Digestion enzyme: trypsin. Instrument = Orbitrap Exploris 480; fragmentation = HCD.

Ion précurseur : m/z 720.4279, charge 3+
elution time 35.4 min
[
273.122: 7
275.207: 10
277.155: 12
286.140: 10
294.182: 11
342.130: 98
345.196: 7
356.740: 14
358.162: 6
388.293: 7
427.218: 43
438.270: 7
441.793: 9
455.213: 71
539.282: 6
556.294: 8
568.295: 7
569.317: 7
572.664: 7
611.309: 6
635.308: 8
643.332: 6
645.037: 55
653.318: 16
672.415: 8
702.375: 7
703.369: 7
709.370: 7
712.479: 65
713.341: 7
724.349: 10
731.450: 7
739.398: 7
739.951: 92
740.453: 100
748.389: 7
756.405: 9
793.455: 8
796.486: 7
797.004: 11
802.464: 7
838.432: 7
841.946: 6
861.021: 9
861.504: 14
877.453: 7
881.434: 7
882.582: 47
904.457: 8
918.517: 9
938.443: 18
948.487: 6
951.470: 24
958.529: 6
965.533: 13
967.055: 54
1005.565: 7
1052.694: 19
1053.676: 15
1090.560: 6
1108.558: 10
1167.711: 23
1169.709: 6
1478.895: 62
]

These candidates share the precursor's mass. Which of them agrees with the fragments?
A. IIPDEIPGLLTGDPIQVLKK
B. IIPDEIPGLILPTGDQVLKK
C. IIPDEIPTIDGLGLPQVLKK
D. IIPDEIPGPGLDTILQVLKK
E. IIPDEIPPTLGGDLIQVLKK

Candidate C.

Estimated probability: 99%
Labelled peaks: y14++ isotope at 740.453, int(PDE) at 342.130, y14++ at 739.951, int(IPDE) at 455.213, y6+ at 712.479, y14+ at 1478.895, y18+++ at 645.037, y18++ at 967.055, y8+ at 882.582, int(PTID) at 427.218, y11+ at 1167.711, y10+ at 1052.694, int(PDEIPT) at 653.318, y6++ at 356.740, int(IDG) at 286.140, y2+ at 275.207, y8++ at 441.793, y17++ at 918.517, y16++ at 861.021, y3+ at 388.293, int(LPQV) at 438.270, y14-NH3++ at 731.450, b5+ at 568.295, y15++ at 796.486, int(DEI) at 358.162, y18-NH3++ at 958.529